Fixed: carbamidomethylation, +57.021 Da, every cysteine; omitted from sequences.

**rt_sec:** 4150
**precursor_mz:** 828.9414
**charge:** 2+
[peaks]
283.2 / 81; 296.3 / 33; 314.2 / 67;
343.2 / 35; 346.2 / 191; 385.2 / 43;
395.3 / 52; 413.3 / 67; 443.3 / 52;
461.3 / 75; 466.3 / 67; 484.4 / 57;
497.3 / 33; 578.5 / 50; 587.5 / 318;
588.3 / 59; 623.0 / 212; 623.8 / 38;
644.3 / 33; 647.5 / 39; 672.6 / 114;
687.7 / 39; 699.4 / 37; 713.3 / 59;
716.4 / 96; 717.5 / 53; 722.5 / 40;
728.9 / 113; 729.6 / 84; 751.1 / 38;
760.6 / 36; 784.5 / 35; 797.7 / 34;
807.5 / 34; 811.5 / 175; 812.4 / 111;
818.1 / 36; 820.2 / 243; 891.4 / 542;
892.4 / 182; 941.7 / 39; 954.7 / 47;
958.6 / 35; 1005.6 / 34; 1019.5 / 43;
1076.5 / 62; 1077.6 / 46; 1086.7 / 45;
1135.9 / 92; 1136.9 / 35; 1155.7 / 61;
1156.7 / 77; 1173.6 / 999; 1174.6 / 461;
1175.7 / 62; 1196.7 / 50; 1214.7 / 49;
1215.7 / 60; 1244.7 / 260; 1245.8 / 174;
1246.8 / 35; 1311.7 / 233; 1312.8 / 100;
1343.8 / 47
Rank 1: SILVAPGKPFGEN(deam)GNR
Conf.: very strong
Modifications: deamidation on N13
Calculated monoisotopic mass: 1655.8631 Da
Precursor error: +3.1 ppm
Matched intensity: 72%
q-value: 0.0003
From protein: Aminotransferase (NWMN_2460, A0A0H3KF73)
Neutral mass: 1655.868 Da
Order taken from the database: S1-I2, P9-E12, G14-R16
Identified fragments: 1173.6: y11, 891.4: y8, 1174.6: y11 iso1, 587.5: y11²⁺, 1244.7: y12, 820.2: precursor-H2O²⁺, 1311.7: b13, 623.0: y12²⁺, 346.2: y3, 892.4: y8 iso1, 1245.8: y12 iso1, 672.6: y13²⁺, 728.9: y14²⁺, 1312.8: b13 iso1, 461.3: y4, 466.3: b5-H2O, 314.2: b3, 413.3: b4, 1076.5: y10, 1155.7: y11-H2O, 484.4: b5, 395.3: b4-H2O, 443.3: y4-H2O, 1196.7: b12, 1343.8: y13, 1077.6: y10 iso1, 385.2: a4, 1019.5: y9, 296.3: b3-H2O

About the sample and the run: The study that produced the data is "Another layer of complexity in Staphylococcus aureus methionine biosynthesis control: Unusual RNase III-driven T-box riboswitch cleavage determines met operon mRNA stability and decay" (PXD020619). Species sampled: Staphylococcus aureus subsp. aureus str. Newman. Experimental condition: strain: Newman; material: cells; medium: chemically defined medium without methionine; treatment: methionine addition after methionine deprivation; dose: 10 mM methionine; time: 240 min after methionine addition; method: Orbitrap Elite, label-free. Peptides were generated by digestion with trypsin. Fragmented by CID. Fragment m/z values are accurate only to about 0.5.